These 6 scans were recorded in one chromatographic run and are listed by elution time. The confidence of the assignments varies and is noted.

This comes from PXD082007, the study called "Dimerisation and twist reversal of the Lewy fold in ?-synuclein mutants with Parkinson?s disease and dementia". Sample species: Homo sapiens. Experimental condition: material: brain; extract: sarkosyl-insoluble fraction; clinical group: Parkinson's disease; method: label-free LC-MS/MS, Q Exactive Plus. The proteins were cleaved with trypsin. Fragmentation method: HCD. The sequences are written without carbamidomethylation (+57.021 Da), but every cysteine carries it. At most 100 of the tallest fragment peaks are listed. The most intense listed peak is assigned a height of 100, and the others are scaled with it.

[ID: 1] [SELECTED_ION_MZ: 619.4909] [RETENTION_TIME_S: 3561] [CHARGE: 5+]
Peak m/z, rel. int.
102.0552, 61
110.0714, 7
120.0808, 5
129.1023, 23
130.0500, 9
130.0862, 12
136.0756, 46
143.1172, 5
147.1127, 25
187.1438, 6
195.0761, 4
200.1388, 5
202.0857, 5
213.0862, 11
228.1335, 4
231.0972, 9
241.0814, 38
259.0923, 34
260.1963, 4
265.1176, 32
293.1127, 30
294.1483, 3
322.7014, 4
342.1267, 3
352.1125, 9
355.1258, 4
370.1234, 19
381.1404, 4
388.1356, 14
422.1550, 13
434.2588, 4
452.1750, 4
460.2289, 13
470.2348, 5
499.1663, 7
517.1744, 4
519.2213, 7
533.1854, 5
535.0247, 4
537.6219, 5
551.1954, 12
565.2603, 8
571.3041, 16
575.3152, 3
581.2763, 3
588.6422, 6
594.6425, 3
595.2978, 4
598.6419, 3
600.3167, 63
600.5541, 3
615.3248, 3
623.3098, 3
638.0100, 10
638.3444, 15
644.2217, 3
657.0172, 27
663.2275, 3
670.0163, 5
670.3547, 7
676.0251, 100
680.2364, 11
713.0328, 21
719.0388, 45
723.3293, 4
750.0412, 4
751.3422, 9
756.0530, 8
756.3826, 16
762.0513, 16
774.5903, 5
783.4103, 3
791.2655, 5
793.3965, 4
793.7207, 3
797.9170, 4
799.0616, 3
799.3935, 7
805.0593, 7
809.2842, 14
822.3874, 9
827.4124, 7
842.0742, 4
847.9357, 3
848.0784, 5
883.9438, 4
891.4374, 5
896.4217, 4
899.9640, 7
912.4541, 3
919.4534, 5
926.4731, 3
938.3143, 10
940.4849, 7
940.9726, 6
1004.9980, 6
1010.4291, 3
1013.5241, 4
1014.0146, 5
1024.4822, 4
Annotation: 147.1127 -> y_1, 260.1963 -> y_2, 434.2588 -> y_4, 322.7014 -> y_6^2, 537.6219 -> y_13^3, 571.3041 -> y_14^3, 899.9640 -> y_15^2, 600.3167 -> y_15^3, 638.0100 -> y_16^3, 657.0172 -> y_17^3, 1013.5241 -> y_18^2, 676.0251 -> y_18^3, 719.0388 -> y_19^3, 762.0513 -> y_20^3, 805.0593 -> y_21^3, 848.0784 -> y_22^3, 293.1127 -> b_2, 422.1550 -> b_3, 551.1954 -> b_4, 680.2364 -> b_5, 809.2842 -> b_6, 938.3143 -> b_7, 129.1023 -> y_1-H2O, 130.0862 -> y_1-NH3, 847.9357 -> y_14-NH3^2, 533.1854 -> b_4-H2O, 791.2655 -> b_6-H2O, 265.1176 -> a_2, 228.1335 -> GGL internal, 231.0972 -> EE-CO internal, 241.0814 -> EE-H2O internal, 259.0923 -> EE internal, 370.1234 -> EEE-H2O internal, 388.1356 -> EEE internal, 517.1744 -> EEEE internal, 102.0552 -> Imm-E, 110.0714 -> Imm-H, 136.0756 -> Imm-Y, 638.3444 -> y_16^3 13C
Proposed sequence: YEEEEEEEGGLSTQQCRTRHPISSLK with an M+1 precursor (prob. 99%)
Mods: only the fixed ones | Chemical formula: C127H202N38O50S | Theoretical neutral mass: 3091.4153 Da | Bond coverage: 16 of 25 | From protein: Prickle-like protein 2 (PRICKLE2, Q7Z3G6)

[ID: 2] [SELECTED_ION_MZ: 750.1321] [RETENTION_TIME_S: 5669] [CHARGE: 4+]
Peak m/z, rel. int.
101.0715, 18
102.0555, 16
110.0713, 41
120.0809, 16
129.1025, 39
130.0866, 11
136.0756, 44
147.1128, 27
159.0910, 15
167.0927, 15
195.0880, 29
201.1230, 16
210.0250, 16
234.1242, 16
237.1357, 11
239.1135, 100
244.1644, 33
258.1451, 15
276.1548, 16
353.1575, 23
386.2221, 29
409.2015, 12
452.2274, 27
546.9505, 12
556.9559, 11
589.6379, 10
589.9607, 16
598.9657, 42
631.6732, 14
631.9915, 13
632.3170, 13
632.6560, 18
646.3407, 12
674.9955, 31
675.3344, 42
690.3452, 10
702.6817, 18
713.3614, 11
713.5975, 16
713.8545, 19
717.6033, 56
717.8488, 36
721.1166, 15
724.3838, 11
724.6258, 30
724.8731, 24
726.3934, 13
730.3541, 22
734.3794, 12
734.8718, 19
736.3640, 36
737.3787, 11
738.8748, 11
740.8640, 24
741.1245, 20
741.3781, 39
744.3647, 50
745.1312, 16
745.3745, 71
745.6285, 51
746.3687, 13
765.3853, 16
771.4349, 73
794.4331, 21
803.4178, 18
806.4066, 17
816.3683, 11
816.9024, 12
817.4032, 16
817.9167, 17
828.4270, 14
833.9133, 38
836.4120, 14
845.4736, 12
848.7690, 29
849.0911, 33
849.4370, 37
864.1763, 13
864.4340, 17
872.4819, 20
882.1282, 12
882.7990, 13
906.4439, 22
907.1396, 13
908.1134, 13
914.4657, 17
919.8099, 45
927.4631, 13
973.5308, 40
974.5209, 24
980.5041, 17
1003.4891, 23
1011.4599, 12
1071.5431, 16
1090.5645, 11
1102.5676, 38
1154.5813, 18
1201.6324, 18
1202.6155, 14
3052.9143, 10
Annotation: 147.1128 -> y_1, 276.1548 -> y_2, 771.4349 -> y_6, 386.2221 -> y_6^2, 872.4819 -> y_7, 973.5308 -> y_8, 1102.5676 -> y_9, 1201.6324 -> y_10, 734.3794 -> y_12^2, 1090.5645 -> y_17^2, 803.4178 -> y_19^3, 849.0911 -> y_20^3, 882.1282 -> y_21^3, 239.1135 -> b_2, 353.1575 -> b_3, 452.2274 -> b_4, 817.4032 -> b_7, 409.2015 -> b_7^2, 765.3853 -> b_12^2, 833.9133 -> b_13^2, 632.3170 -> b_15^3, 675.3344 -> b_16^3, 129.1025 -> y_1-H2O, 130.0866 -> y_1-NH3, 258.1451 -> y_2-H2O, 1003.4891 -> b_16-H2O^2, 745.3745 -> p-H2O^4, 745.6285 -> p-NH3^4, 101.0715 -> Imm-Q, 102.0555 -> Imm-E, 110.0713 -> Imm-H, 159.0910 -> Imm-W, 632.6560 -> b_15^3 13C
Proposed sequence: THNVHVEIEQRWHQ[Deamidated]VETTPLREEK with an M+1 precursor (prob. 50%); else THNVHVEIEQRWHQVETTPLREEK with an M+2 precursor (prob. 40%)
The 1 Da shift has two readings: isotope or deamidation.
From protein: Myosin phosphatase Rho-interacting protein (MPRIP, Q6WCQ1)

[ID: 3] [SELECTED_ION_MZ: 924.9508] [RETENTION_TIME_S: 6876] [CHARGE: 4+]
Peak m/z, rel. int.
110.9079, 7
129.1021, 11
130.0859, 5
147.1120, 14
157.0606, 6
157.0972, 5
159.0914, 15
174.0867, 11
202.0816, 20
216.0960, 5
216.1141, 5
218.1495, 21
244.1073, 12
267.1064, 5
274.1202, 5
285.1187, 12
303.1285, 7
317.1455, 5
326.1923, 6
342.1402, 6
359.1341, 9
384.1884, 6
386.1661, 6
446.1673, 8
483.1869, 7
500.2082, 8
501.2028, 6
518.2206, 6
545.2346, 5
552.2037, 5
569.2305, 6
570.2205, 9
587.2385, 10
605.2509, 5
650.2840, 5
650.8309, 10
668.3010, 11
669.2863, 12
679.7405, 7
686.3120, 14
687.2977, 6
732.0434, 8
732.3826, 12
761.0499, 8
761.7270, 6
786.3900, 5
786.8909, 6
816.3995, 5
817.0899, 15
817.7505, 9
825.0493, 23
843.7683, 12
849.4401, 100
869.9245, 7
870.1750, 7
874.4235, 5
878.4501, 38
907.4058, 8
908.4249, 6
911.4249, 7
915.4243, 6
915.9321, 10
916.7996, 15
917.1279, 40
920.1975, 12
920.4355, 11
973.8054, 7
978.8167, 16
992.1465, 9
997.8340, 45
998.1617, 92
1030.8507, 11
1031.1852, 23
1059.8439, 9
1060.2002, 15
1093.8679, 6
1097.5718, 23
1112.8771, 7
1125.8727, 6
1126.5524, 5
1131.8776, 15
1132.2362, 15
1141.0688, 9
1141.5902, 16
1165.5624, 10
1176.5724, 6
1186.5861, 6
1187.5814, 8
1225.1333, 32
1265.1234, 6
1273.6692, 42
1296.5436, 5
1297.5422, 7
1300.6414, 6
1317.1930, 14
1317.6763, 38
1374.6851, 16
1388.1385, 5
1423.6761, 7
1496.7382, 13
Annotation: 147.1120 -> y_1, 218.1495 -> y_2, 1300.6414 -> y_12, 650.8309 -> y_12^2, 786.3900 -> y_15^2, 1097.5718 -> y_20^2, 732.0434 -> y_20^3, 1141.0688 -> y_21^2, 761.0499 -> y_21^3, 1225.1333 -> y_23^2, 817.0899 -> y_23^3, 1273.6692 -> y_24^2, 849.4401 -> y_24^3, 1317.1930 -> y_25^2, 878.4501 -> y_25^3, 1374.6851 -> y_26^2, 916.7996 -> y_26^3, 978.8167 -> y_27^3, 997.8340 -> y_28^3, 1030.8507 -> y_29^3, 1059.8439 -> y_30^3, 202.0816 -> b_2, 303.1285 -> b_3, 518.2206 -> b_6, 605.2509 -> b_7, 129.1021 -> y_1-H2O, 130.0859 -> y_1-NH3, 1186.5861 -> y_11-NH3, 1265.1234 -> y_24-NH3^2, 285.1187 -> b_3-H2O, 342.1402 -> b_4-H2O, 500.2082 -> b_6-H2O, 587.2385 -> b_7-H2O, 686.3120 -> b_8-H2O, 687.2977 -> b_8-NH3, 174.0867 -> a_2, 920.1975 -> p-NH3^4, 157.0972 -> VG internal, 216.0960 -> TGG internal, 216.1141 -> GW-CO internal, 244.1073 -> GW internal, 317.1455 -> TGGT internal, 359.1341 -> GWD internal, 446.1673 -> GWDS internal, 159.0914 -> Imm-W, 732.3826 -> y_20^3 13C, 786.8909 -> y_15^2 13C, 917.1279 -> y_26^3 13C, 998.1617 -> y_28^3 13C, 1031.1852 -> y_29^3 13C, 1187.5814 -> y_11-NH3 13C
Proposed sequence: NSTGGTSVGWDSPPASPLQRQPSSPGPTPRNFSEAK with an M+2 precursor (prob. 90%)
Mods: none | Chemical formula: C158H244N48O55 | Theoretical neutral mass: 3693.7772 Da | Bond coverage: 16 of 35 | From protein: Alpha-1-syntrophin (SNTA1, Q13424)

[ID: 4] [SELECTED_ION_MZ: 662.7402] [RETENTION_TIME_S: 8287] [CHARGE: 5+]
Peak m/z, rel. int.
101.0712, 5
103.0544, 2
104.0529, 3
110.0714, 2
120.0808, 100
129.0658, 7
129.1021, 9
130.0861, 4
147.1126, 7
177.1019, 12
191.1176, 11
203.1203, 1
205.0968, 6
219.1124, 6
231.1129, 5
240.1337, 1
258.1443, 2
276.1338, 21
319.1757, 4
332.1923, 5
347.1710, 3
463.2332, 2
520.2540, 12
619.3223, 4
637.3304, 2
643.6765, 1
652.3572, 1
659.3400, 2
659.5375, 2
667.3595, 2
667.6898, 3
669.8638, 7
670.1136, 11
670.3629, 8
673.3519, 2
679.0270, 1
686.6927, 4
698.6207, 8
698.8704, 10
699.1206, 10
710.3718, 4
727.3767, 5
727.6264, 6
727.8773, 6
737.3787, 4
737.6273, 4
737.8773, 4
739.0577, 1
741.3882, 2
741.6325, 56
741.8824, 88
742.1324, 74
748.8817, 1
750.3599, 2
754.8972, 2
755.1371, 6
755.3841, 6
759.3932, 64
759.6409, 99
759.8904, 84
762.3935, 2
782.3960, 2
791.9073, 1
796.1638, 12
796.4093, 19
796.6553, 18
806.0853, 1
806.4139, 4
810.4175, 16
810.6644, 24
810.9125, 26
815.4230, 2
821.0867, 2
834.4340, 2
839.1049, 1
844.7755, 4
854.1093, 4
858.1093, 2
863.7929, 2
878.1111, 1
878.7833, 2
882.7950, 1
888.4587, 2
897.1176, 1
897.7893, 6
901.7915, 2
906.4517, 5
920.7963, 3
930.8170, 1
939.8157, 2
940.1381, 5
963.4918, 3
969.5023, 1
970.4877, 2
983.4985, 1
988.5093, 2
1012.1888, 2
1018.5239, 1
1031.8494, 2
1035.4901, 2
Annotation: 147.1126 -> y_1, 332.1923 -> y_3, 463.2332 -> y_4, 520.2540 -> y_5, 619.3223 -> y_6, 750.3599 -> y_7, 906.4517 -> y_9, 1035.4901 -> y_10, 969.5023 -> y_18^2, 679.0270 -> y_19^3, 988.5093 -> y_28^3, 1012.1888 -> y_29^3, 129.0658 -> b_2, 276.1338 -> b_3, 347.1710 -> b_4, 821.0867 -> b_24^3, 854.1093 -> b_25^3, 897.7893 -> b_26^3, 930.8170 -> b_27^3, 129.1021 -> y_1-H2O, 130.0861 -> y_1-NH3, 258.1443 -> y_2-NH3, 101.0712 -> a_2, 319.1757 -> a_4, 659.3400 -> p-NH3^5, 104.0529 -> Imm-M, 110.0714 -> Imm-H, 120.0808 -> Imm-F, 659.5375 -> p-NH3^5 13C
Proposed sequence: AGFAGDDAPRAVFPSIVGRPRHQ[Deamidated]GVMVGMGQK (prob. 80%)

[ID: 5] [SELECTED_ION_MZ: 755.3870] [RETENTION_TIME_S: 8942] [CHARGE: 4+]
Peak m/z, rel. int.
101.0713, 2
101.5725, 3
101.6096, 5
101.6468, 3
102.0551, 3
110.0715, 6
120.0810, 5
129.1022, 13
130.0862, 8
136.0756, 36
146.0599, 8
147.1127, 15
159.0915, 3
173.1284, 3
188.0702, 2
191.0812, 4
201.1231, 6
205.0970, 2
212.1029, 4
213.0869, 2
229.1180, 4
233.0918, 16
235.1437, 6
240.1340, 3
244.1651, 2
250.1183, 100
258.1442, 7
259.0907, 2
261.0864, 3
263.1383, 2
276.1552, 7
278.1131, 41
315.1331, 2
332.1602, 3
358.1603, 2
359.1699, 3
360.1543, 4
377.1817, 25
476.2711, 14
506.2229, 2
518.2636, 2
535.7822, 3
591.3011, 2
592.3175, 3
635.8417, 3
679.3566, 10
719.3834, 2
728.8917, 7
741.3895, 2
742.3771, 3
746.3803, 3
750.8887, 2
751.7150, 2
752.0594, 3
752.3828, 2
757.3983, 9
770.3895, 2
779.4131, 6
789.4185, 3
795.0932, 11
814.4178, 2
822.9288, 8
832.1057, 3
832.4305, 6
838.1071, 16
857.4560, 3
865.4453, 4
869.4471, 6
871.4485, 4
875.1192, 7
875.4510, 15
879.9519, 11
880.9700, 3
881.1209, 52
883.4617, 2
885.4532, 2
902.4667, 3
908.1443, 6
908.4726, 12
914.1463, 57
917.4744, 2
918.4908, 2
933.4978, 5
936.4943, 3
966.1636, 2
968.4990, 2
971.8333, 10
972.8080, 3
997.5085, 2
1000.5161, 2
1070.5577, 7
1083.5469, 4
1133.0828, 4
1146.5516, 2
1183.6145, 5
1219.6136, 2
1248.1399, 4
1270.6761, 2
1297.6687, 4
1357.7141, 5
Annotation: 147.1127 -> y_1, 276.1552 -> y_2, 476.2711 -> y_4, 591.3011 -> y_5, 933.4978 -> y_8, 1070.5577 -> y_9, 535.7822 -> y_9^2, 1270.6761 -> y_11, 635.8417 -> y_11^2, 1357.7141 -> y_12, 679.3566 -> y_12^2, 728.8917 -> y_13^2, 779.4131 -> y_14^2, 822.9288 -> y_15^2, 879.9519 -> y_16^2, 936.4943 -> y_17^2, 1000.5161 -> y_18^2, 719.3834 -> y_19^3, 757.3983 -> y_20^3, 795.0932 -> y_21^3, 838.1071 -> y_22^3, 881.1209 -> y_23^3, 914.1463 -> y_24^3, 968.4990 -> y_25^3, 278.1131 -> b_2, 377.1817 -> b_3, 506.2229 -> b_4, 1146.5516 -> b_9, 129.1022 -> y_1-H2O, 130.0862 -> y_1-NH3, 258.1442 -> y_2-H2O, 814.4178 -> y_15-NH3^2, 1183.6145 -> y_21-NH3^2, 1248.1399 -> y_22-NH3^2, 261.0864 -> b_2-NH3, 359.1699 -> b_3-H2O, 360.1543 -> b_3-NH3, 250.1183 -> a_2, 173.1284 -> TV-CO internal, 201.1231 -> TV internal, 229.1180 -> VE internal, 235.1437 -> YV-CO internal, 259.0907 -> EE internal, 263.1383 -> YV internal, 358.1603 -> VEE internal, 101.0713 -> Imm-Q, 102.0551 -> Imm-E, 110.0715 -> Imm-H, 136.0756 -> Imm-Y
Proposed sequence: NYVEELNRQLNSTVSSLHSRVDSLEK with an M+1 precursor (prob. 98%)
Mods: none | Chemical formula: C127H209N39O46 | Theoretical neutral mass: 3016.5214 Da | Bond coverage: 21 of 25 | From protein: RUN and FYVE domain-containing protein 2 (RUFY2, Q8WXA3)

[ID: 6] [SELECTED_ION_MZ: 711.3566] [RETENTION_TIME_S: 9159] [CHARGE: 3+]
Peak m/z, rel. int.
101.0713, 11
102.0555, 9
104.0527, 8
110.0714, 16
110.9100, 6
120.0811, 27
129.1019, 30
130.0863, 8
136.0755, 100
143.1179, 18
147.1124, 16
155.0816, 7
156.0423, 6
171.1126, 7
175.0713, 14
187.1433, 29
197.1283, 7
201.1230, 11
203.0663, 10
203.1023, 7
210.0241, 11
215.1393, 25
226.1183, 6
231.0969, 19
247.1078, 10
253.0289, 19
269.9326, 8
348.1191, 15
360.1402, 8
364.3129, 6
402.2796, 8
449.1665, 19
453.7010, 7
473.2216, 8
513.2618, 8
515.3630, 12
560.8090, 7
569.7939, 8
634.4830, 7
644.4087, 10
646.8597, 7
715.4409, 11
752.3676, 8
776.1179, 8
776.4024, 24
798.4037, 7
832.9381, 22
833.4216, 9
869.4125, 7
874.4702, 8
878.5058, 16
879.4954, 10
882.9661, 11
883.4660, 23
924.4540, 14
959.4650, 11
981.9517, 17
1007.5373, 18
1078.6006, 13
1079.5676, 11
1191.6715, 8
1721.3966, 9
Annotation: 147.1124 -> y_1, 402.2796 -> y_3, 515.3630 -> y_4, 644.4087 -> y_5, 715.4409 -> y_6, 878.5058 -> y_7, 1007.5373 -> y_8, 1078.6006 -> y_9, 1191.6715 -> y_10, 882.9661 -> y_15^2, 203.0663 -> b_2, 129.1019 -> y_1-H2O, 130.0863 -> y_1-NH3, 874.4702 -> y_15-NH3^2, 348.1191 -> b_3-H2O, 449.1665 -> b_4-H2O, 175.0713 -> a_2, 360.1402 -> TEE internal, 473.2216 -> LTEE internal, 102.0555 -> Imm-E, 136.0755 -> Imm-Y, 883.4660 -> y_15^2 13C
Proposed sequence: DSYTLTEELAEYAEIRVK with an M+2 precursor (prob. 99%)
Mods: none | Chemical formula: C94H148N22O34 | Theoretical neutral mass: 2129.0528 Da | Bond coverage: 11 of 17 | From protein: Myelin-associated glycoprotein (MAG, P20916)